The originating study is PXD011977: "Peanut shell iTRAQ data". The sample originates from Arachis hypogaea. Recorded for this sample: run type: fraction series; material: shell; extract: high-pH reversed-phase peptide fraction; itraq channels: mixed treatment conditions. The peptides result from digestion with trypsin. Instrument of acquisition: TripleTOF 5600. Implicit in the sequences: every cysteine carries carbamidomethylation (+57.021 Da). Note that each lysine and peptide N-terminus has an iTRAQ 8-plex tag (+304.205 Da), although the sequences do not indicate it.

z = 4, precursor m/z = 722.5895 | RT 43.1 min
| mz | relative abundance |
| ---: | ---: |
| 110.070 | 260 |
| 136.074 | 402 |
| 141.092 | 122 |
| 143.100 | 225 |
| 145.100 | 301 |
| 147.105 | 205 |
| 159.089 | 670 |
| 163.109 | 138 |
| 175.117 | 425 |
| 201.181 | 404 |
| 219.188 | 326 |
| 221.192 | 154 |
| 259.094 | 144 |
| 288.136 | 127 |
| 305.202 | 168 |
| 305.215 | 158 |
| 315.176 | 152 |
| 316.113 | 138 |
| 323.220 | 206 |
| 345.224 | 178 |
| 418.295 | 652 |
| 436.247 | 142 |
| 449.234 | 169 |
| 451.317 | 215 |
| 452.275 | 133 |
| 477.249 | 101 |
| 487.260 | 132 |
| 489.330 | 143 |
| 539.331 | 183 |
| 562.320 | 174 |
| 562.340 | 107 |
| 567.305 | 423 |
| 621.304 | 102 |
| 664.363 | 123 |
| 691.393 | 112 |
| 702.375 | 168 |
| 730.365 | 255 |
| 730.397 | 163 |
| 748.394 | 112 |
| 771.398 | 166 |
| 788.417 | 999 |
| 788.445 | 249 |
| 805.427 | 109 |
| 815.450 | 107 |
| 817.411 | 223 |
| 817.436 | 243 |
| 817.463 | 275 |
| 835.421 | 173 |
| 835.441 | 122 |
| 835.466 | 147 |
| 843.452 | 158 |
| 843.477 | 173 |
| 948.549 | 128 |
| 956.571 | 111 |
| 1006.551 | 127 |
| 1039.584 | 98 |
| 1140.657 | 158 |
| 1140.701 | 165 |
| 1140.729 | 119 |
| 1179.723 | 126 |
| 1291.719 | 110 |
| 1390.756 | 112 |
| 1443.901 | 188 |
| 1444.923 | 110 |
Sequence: IASDGSIMEWAEDFQDPEIHHR (probable, 90%)
PTMs: only the fixed ones
Calculated monoisotopic mass: 2886.3550 Da
Precursor error: -9.0 ppm
Explained intensity: 35%
Neutral mass: 2886.329 Da
Assigned peaks: imm H = 110.07, imm W = 159.09, y1 = 175.12, internal-AED = 316.11, b1 = 418.30, y3 = 449.23, b2 = 489.33, y4 = 562.32, b4 = 691.39, b5-H2O = 730.40, y6-NH3 = 771.40, y6 = 788.42, b6-H2O = 817.44, b6 = 835.44, b7 = 948.55